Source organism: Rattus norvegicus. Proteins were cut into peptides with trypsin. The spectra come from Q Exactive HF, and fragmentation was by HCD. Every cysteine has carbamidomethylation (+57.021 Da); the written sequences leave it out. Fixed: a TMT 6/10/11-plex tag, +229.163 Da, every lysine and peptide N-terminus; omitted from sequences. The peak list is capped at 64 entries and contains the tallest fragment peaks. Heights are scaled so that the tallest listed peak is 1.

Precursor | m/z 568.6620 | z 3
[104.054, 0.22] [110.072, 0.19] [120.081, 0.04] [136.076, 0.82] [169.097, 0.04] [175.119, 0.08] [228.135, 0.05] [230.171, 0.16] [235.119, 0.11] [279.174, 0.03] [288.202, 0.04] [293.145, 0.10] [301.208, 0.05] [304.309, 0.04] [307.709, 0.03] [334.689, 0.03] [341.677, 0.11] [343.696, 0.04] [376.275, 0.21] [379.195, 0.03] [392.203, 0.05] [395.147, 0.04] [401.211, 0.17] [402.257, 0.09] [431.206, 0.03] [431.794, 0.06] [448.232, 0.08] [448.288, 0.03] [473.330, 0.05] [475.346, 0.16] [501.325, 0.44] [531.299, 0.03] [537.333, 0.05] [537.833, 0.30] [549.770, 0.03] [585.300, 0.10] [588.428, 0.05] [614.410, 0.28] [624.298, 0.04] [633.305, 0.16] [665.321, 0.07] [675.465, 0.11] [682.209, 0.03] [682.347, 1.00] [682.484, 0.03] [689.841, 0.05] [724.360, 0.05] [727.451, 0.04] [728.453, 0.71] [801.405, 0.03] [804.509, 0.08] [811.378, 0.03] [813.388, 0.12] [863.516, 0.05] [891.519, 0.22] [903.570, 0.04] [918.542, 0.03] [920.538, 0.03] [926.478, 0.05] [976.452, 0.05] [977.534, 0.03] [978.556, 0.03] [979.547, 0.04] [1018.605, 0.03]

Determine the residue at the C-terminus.
Lysine, i.e. K.

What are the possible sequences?
FAHTN[Deamidated]VESLVK - 98%

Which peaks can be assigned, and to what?
376.275,y1
110.072,imm. H
401.211,b5++
230.171,intact tag
475.346,y2
675.465,y4
804.509,y5
588.428,y3
392.203,b5-H2O++
120.081,imm. F
343.696,b4++
903.570,y6
549.770,b8-H2O++
334.689,b4-H2O++
1018.605,y7
801.405,b5